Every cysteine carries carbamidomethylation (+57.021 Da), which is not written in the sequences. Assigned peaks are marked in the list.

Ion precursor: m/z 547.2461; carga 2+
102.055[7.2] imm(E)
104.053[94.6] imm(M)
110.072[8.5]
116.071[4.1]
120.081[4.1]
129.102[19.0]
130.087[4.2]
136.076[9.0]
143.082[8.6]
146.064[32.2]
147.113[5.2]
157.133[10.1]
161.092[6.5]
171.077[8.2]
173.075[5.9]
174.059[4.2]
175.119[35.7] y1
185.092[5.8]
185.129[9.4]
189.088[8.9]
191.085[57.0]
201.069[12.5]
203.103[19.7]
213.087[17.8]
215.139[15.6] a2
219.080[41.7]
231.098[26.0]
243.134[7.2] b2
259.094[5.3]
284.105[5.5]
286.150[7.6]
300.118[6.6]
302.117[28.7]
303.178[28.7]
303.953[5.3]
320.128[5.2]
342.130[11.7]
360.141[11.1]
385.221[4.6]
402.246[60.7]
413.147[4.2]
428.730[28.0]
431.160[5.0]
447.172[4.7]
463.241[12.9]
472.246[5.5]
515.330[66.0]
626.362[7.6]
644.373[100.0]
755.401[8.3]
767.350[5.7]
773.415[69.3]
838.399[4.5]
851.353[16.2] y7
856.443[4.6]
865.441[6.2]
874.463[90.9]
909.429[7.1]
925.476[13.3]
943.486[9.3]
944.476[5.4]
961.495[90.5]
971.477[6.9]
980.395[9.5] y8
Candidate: IEDDSDMIR, 90%
Mods: none; Chemical formula: C43H72N12O19S; Calculated mass: 1092.4757 Da; Explained intensity: 15%; Bond coverage: 3 of 8; Species: Mus musculus; Observed mass: 1092.478 Da; Residues whose order the peaks leave open: D3-I8
Likely also present: MSTEEIVQR (2+, m/z 546.77): 219.080 [b2] | 303.178 [y2] | 320.128 [b3] | 402.246 [y3] | 515.330 [y4] | 644.373 [y5] | 773.415 [y6] | 874.463 [y7] | 961.495 [y8]

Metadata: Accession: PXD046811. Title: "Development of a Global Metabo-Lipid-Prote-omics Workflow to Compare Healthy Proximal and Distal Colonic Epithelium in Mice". Sample origin: Mus musculus. The sample: genotype: wild type; health: healthy. The enzyme used for digestion was trypsin. Instrument: Q Exactive HF-X, HCD.